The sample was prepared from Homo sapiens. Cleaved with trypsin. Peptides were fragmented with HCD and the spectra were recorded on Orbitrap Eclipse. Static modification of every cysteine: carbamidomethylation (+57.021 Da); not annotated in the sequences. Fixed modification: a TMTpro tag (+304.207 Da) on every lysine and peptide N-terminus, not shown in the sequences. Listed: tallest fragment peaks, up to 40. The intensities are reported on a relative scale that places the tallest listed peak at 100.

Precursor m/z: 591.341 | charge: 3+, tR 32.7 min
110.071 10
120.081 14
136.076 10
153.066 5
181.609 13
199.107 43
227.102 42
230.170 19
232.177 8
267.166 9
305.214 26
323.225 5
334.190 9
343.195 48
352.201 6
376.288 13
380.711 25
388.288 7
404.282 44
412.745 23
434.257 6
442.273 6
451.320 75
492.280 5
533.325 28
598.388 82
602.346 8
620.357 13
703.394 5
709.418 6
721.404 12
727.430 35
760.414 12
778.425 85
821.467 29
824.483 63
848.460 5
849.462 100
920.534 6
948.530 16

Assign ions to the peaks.
y1	451.320
y2	598.388
y3	727.430
y4	824.483
y4^2+	412.745
b1	404.282
b2	533.325
b3	620.357
b4	721.404
b5	778.425
b6	849.462
b7	948.530
y3-H2O	709.418
b3-H2O	602.346
b4-H2O	703.394
b5-H2O	760.414
a1	376.288
a6	821.467
a7	920.534
internal-PE-CO	199.107
internal-PE	227.102
imm F	120.081
cleaved tag	305.214

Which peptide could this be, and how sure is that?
{"VESTGAVPEFK": "99%"}